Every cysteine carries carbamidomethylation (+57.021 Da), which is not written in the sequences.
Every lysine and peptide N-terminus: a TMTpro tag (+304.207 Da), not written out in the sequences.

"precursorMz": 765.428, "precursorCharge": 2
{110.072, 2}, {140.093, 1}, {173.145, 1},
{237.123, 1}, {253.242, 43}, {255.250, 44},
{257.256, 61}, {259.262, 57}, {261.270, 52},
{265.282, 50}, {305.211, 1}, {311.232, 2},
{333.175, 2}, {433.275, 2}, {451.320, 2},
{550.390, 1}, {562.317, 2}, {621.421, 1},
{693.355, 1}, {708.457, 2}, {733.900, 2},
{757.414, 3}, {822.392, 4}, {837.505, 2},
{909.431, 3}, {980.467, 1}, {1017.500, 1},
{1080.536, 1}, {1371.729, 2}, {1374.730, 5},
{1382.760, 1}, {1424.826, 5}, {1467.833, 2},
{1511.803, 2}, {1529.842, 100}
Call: QEMESAVK [high]
Calculated monoisotopic mass: 1528.8416 Da
Bond coverage: 7 of 7
Neutral mass: 1528.841 Da
Cleavage: one end was not made by the enzyme
Order not fixed by the main ion series: none
What each peak is: precursor = 1529.842; b4 = 822.392; b5 = 909.431; b2 = 562.317; y1 = 451.320; b1 = 433.275; y4 = 708.457; y5 = 837.505; b3 = 693.355; b6 = 980.467; y2 = 550.390; y3 = 621.421

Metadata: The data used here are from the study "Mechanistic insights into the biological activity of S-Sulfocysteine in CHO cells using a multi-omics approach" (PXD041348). Biological source: Cricetulus griseus. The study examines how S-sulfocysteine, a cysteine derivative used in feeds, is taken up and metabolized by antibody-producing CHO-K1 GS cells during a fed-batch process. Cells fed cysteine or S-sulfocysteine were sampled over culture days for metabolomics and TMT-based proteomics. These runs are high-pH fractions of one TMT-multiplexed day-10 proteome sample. The digestion used trypsin. Spectra were acquired on timsTOF Pro.